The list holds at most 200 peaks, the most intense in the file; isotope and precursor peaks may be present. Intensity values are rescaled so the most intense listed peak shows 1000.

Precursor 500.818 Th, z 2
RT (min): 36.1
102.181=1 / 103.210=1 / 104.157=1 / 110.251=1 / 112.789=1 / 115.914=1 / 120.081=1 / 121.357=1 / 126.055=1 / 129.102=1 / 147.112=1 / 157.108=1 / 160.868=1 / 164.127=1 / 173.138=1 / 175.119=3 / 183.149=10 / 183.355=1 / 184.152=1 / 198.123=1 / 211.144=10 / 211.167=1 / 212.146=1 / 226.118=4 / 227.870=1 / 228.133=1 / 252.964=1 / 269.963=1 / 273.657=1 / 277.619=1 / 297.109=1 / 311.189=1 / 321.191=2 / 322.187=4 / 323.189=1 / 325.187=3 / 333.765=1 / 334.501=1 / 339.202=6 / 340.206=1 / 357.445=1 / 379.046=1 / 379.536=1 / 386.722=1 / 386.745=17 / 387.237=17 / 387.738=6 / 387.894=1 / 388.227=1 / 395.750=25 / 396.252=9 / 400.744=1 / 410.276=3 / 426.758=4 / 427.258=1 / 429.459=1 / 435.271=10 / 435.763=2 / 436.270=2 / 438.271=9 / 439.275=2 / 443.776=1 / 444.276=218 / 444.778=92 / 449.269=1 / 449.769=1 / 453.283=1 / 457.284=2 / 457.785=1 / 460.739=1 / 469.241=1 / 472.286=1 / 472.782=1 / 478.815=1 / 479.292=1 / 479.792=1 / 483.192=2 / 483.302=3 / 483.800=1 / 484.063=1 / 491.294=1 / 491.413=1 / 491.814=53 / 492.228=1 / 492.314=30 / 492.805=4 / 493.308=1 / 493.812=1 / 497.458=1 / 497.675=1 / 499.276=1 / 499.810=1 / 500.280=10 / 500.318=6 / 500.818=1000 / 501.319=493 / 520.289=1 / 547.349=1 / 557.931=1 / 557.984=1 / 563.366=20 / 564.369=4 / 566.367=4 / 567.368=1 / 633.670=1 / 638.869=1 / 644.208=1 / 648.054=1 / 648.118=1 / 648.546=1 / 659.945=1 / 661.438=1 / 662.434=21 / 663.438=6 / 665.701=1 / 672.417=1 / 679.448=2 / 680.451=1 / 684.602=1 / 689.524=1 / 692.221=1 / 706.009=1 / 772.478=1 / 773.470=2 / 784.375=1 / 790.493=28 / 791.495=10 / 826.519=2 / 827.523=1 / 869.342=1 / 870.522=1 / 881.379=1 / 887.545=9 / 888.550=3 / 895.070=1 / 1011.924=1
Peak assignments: 175.12 -> y1, 322.19 -> y2, 435.27 -> y3, 563.37 -> y4, 662.43 -> y5, 790.49 -> y6, 395.75 -> y6 2+, 887.55 -> y7, 444.28 -> y7 2+, 211.14 -> b2, 339.20 -> b3, 438.27 -> b4, 566.37 -> b5, 679.45 -> b6, 826.52 -> b7, 157.11 -> y1-H2O, 773.47 -> y6-NH3, 387.24 -> y6-NH3 2+, 870.52 -> y7-NH3, 435.76 -> y7-NH3 2+, 321.19 -> b3-H2O, 661.44 -> b6-H2O, 183.15 -> a2, 410.28 -> a4, 491.81 -> precursor-H2O 2+, 500.82 -> precursor 2+, 198.12 -> int. PQ-CO, 226.12 -> int. PQ, 228.13 -> int. QV, 325.19 -> int. PQV, 453.28 -> int. PQVK, 120.08 -> immonium F, 184.15 -> a2 isotope, 212.15 -> b2 isotope, 323.19 -> y2 isotope, 340.21 -> b3 isotope, 387.74 -> y6-NH3 2+ isotope, 396.25 -> y6 2+ isotope, 439.28 -> b4 isotope, 444.78 -> y7 2+ isotope, 492.31 -> precursor-H2O 2+ isotope, 501.32 -> precursor 2+ isotope, 564.37 -> y4 isotope, 567.37 -> b5 isotope, 663.44 -> y5 isotope, 680.45 -> b6 isotope, 791.50 -> y6 isotope, 827.52 -> b7 isotope, 888.55 -> y7 isotope
Proposed sequence: LPQVKLFR
Confidence in the match: secure
Modified residues: none; Calculated mass: 999.6229 Da; Intensity explained: 96%; Precursor neutral mass: 999.621 Da; Residues whose order the peaks leave open: none

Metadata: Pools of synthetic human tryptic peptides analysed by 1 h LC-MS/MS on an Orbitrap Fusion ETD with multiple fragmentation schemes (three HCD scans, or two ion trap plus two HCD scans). Sample conditions: run type: standard. Fragmentation | HCD. Sample: chemically synthesised peptides.